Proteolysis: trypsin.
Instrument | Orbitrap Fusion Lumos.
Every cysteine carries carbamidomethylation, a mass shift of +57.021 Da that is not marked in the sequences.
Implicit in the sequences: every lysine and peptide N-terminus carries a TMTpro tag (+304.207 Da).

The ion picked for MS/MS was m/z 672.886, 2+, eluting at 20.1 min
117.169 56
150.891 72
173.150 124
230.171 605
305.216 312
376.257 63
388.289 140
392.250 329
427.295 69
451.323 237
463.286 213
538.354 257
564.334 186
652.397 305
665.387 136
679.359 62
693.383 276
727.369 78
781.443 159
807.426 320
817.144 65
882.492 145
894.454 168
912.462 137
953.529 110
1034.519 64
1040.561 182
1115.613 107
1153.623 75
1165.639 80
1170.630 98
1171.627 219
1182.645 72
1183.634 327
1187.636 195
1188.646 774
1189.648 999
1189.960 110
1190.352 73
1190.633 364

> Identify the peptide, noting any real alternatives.
SATENSK
Assignment confidence: 99%

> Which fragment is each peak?
305.216	cleaved tag
392.250	b1
451.323	y1
463.286	b2
538.354	y2
564.334	b3
652.397	y3
665.387	a4
693.383	b4
781.443	y4
807.426	b5
882.492	y5
894.454	b6
953.529	y6